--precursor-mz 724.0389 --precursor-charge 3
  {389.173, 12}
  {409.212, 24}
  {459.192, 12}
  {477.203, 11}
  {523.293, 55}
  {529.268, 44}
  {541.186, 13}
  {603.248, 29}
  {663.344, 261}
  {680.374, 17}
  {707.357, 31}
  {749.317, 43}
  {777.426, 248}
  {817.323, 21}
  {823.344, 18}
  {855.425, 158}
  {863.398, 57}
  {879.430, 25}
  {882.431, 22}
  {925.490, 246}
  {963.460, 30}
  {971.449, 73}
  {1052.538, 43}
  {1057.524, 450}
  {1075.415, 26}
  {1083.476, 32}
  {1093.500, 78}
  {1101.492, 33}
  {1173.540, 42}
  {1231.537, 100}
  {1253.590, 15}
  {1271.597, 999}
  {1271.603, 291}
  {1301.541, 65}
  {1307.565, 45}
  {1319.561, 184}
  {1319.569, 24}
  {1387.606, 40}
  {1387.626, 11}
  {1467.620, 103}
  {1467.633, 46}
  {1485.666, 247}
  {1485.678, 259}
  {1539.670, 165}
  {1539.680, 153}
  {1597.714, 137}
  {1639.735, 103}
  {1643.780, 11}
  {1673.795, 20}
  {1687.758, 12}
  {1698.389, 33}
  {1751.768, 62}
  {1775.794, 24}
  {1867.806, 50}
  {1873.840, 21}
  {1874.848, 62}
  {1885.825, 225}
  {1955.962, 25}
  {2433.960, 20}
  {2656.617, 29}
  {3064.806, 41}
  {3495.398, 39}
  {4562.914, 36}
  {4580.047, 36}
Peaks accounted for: 680.37 -> y5; 882.43 -> y7; 1052.54 -> y9; 1643.78 -> y14; 1955.96 -> y17; 663.34 -> y5-NH3
Suggested sequence: TLAQLTIDMMGISDKNQYK
Match confidence: 0.90
Calculated monoisotopic mass: 2169.0810 Da | Error: +6.4 ppm | Taxon: Clostridioides difficile | Neutral mass: 2169.095 Da

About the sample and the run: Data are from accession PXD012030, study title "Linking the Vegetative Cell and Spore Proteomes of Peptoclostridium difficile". Species sampled: Clostridioides difficile 630. Recorded for this sample: strain: 630; method: 15N metabolic labelling; ZIC-HILIC fractionation; nanoLC FT-ICR MS/MS. Cleavage enzyme: trypsin.